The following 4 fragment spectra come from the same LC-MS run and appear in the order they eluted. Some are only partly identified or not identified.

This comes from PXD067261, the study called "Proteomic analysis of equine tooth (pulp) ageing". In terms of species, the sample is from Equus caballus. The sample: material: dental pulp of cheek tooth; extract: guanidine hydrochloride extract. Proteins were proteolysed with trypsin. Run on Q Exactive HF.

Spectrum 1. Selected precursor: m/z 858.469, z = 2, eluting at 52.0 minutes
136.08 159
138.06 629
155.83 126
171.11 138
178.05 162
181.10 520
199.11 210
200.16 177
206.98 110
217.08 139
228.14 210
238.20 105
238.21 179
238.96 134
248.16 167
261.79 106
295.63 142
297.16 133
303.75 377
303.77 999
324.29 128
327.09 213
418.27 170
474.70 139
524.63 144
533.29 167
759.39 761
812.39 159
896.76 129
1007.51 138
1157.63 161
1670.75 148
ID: LVPTVQATFPEN[Deamidated]AVTK
Match confidence: 85%
Modifications: deamidation on N12; Monoisotopic mass: 1714.9142 Da
Fragment annotation:
248.16 y2
418.27 y4
533.29 y5
759.39 y7
1007.51 y9

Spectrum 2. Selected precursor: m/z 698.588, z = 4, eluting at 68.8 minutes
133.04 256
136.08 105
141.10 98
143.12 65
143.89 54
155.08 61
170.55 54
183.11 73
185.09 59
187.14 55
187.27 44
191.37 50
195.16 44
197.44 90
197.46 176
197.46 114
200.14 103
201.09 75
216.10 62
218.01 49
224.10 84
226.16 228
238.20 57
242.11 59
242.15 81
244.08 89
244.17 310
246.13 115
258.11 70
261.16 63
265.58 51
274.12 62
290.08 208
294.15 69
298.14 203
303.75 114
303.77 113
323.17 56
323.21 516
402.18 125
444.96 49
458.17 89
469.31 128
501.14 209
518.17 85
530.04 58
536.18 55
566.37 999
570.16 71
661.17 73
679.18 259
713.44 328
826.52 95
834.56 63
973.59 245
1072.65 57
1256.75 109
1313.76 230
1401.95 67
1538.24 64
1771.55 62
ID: C[Carbamidomethyl]GGC[Carbamidomethyl]PTC[Carbamidomethyl]PEC[Carbamidomethyl]LSVGPSVFIFPPKPK
Match confidence: 90%
Modifications: carbamidomethylation on C1, carbamidomethylation on C4, carbamidomethylation on C7 and carbamidomethylation on C10; Monoisotopic mass: 2790.3002 Da
Fragment annotation:
133.04 a1
224.10 int. GPS-H2O
226.16 y2-H2O
242.11 int. GPS
244.17 y2
323.21 int. PPK
469.31 y4
566.37 y5
713.44 y6
826.52 y7
973.59 y8
1072.65 y9
1256.75 y11
1313.76 y12

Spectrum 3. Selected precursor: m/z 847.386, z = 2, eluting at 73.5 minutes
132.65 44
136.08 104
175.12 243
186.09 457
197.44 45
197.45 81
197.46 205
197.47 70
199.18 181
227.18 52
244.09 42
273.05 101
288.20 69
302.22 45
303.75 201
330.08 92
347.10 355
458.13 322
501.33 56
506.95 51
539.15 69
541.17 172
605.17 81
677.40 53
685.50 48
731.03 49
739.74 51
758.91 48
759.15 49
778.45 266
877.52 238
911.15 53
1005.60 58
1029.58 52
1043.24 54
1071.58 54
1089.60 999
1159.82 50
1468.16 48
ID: C[Pyro-carbamidomethyl]EGQM[Oxidation]PDVTFELLR
Match confidence: 75%
Fragment annotation:
175.12 y1
186.09 int. GQ
199.18 int. LL-CO
227.18 int. LL
273.05 b2
288.20 y2
330.08 b3
458.13 b4
541.17 b5-CH4SO
605.17 b5
677.40 y5
778.45 y6
877.52 y7
1071.58 y9-H2O
1089.60 y9

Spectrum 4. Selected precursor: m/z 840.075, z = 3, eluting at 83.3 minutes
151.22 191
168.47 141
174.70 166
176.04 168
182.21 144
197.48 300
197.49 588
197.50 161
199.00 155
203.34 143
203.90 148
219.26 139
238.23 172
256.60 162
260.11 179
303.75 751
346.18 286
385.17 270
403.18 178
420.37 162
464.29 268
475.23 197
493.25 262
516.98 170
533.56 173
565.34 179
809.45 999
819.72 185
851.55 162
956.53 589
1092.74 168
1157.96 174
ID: VDSTVN[Deamidated]GGNSAGELC[Carbamidomethyl]VFPFTFLGK via the M+1 peak
Match confidence: 50%
Other possibilities: VDSTVNGGN[Deamidated]SAGELC[Carbamidomethyl]VFPFTFLGK via the M+1 peak (10%)
Fragment annotation for the leading candidate:
346.18 int. PFT
385.17 b4-H2O
403.18 b4
464.29 y4
493.25 int. FPFT
565.34 y5
809.45 y7
956.53 y8